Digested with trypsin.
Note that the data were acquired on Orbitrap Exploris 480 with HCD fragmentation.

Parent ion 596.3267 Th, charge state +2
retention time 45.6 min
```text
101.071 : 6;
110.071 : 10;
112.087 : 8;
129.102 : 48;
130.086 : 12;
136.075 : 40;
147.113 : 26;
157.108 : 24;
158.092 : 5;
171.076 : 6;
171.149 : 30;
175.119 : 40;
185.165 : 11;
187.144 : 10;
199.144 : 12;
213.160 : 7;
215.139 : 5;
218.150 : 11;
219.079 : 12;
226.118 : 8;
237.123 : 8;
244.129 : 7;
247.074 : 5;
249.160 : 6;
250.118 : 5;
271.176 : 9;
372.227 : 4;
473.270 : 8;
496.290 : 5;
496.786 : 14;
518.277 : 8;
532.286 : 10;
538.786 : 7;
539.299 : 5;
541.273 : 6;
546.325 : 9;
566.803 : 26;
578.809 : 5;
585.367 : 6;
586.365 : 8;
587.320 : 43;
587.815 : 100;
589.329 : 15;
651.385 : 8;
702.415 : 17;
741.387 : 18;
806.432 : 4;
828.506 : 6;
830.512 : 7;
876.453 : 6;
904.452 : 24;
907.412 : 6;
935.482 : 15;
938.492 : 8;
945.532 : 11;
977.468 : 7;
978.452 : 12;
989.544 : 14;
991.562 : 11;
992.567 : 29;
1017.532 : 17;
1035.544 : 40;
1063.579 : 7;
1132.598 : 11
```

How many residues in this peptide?
10 residues.

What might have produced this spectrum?
RPSAESLYIR
Conf.: 99%
Alternatives: none

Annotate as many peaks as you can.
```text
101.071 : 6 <none>;
110.071 : 10 <none>;
112.087 : 8 <imm R-NH3>;
129.102 : 48 <none>;
130.086 : 12 <none>;
136.075 : 40 <imm Y>;
147.113 : 26 <none>;
157.108 : 24 <y1-H2O>;
158.092 : 5 <y1-NH3>;
171.076 : 6 <none>;
171.149 : 30 <none>;
175.119 : 40 <y1>;
185.165 : 11 <none>;
187.144 : 10 <none>;
199.144 : 12 <none>;
213.160 : 7 <none>;
215.139 : 5 <none>;
218.150 : 11 <none>;
219.079 : 12 <none>;
226.118 : 8 <none>;
237.123 : 8 <none>;
244.129 : 7 <none>;
247.074 : 5 <none>;
249.160 : 6 <none>;
250.118 : 5 <none>;
271.176 : 9 <y2-NH3>;
372.227 : 4 <none>;
473.270 : 8 <none>;
496.290 : 5 <none>;
496.786 : 14 <none>;
518.277 : 8 <y9 2+>;
532.286 : 10 <none>;
538.786 : 7 <none>;
539.299 : 5 <none>;
541.273 : 6 <b5>;
546.325 : 9 <none>;
566.803 : 26 <none>;
578.809 : 5 <none>;
585.367 : 6 <none>;
586.365 : 8 <none>;
587.320 : 43 <p-H2O 2+>;
587.815 : 100 <p-NH3 2+>;
589.329 : 15 <none>;
651.385 : 8 <y5>;
702.415 : 17 <none>;
741.387 : 18 <b7>;
806.432 : 4 <none>;
828.506 : 6 <none>;
830.512 : 7 <none>;
876.453 : 6 <a8>;
904.452 : 24 <b8>;
907.412 : 6 <none>;
935.482 : 15 <none>;
938.492 : 8 <y8>;
945.532 : 11 <none>;
977.468 : 7 <none>;
978.452 : 12 <none>;
989.544 : 14 <a9>;
991.562 : 11 <none>;
992.567 : 29 <none>;
1017.532 : 17 <b9>;
1035.544 : 40 <y9>;
1063.579 : 7 <none>;
1132.598 : 11 <none>
```
Looks chimeric with: DMDKLSNGLAK/2 at m/z 596.30, with 147.113 y1, 218.150 y2, 247.074 b2, 589.329 y6, 702.415 y7, 830.512 y8, 945.532 y9